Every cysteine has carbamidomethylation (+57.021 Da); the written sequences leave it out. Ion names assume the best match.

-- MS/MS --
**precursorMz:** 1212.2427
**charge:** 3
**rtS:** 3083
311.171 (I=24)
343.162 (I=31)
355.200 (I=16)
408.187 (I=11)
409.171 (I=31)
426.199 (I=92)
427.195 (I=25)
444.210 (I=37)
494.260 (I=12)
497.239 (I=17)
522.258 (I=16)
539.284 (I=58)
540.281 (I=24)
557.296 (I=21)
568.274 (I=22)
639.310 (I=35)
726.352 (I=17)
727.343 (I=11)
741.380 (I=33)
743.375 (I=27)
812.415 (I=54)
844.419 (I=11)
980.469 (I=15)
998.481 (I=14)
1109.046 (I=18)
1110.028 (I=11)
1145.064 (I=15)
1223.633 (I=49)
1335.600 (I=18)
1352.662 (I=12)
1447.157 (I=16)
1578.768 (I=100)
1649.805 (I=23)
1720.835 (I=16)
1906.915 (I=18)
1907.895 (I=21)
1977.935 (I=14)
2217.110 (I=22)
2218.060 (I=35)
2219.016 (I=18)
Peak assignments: 741.380 = y7, 812.415 = y8, 998.481 = y10, 1223.633 = y12, 1352.662 = y13, 1578.768 = y15, 1649.805 = y16, 1720.835 = y17, 1906.915 = y19, 1977.935 = y20, 2217.110 = y23, 1109.046 = y23++, 343.162 = b3, 444.210 = b4, 557.296 = b5, 743.375 = b6, 844.419 = b7, 355.200 = y3-H2O, 980.469 = y10-H2O, 426.199 = b4-H2O, 539.284 = b5-H2O, 726.352 = b6-NH3, 311.171 = internal APAA, 497.239 = internal PAAAGE
Call: DNLTLWTSSEAEAPAAAGEAAPEEPKADAPAAEEPK (good)
Calculated monoisotopic mass: 3633.6958 Da; Precursor error: +2.9 ppm; Bonds covered: 16 of 35; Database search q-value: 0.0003; Source protein: 14-3-3 domain-containing protein (SMACR_00625, A0A8S8ZRF9); Position in protein: 225-260; Species: Sordaria macrospora; Residues whose order the peaks leave open: D1-L3, S8-A13, P14-A16, G18-E19, P22-E23, P25-K26, A27-D28, P30-K36

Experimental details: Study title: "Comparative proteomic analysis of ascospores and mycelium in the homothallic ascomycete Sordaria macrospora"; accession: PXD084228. Species: Sordaria macrospora. The sample: genotype: wild type; medium: SWG medium. The enzyme used for digestion was trypsin. Acquired on Q Exactive HF with HCD.